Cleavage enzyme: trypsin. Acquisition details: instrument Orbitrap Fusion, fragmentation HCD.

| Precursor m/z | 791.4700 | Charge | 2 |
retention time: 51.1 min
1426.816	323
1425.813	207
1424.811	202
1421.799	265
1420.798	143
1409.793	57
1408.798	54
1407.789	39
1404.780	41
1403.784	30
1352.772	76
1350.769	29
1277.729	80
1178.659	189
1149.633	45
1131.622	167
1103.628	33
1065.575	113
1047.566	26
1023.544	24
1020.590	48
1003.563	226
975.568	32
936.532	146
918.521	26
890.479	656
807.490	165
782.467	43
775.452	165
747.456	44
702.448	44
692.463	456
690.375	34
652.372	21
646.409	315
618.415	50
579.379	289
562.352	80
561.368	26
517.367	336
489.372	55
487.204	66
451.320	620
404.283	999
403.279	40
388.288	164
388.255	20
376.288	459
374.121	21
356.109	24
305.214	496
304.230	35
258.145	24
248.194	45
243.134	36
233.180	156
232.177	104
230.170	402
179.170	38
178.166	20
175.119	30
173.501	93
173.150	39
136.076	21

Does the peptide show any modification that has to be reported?
Yes, it is modified: a TMTpro tag on the N-terminus and a TMTpro tag on K8.

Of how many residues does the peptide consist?
Peptide length = 8 residues.

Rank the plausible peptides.
(tmtpro)-VLEEDLQK(tmtpro) [0.99]

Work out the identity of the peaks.
b1 404.283
b5 890.479
y1 451.320
cleaved tag 305.214
a1 376.288
y3 692.463
b2 517.367
b3 646.409
y2 579.379
b6 1003.563
y7 1178.659
b7 1131.622
b4 775.452
y4 807.490
y5 936.532
y6 1065.575
y2-NH3 562.352
int. LEED 487.204
a2 489.372
a3 618.415
a4 747.456
p-H2O^2 782.467
int. LE 243.134
a7 1103.628
a6 975.568
y2-H2O 561.368
y5-H2O 918.521
y6-H2O 1047.566
int. EED-H2O 356.109
int. EED 374.121

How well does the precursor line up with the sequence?
By calculation the m/z is 791.4708, which means an error of -1.0 ppm.

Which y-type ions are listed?
y1, y2, y3, y4, y5, y6 and y7.

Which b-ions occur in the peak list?
b1, b2, b3, b4, b5, b6 and b7.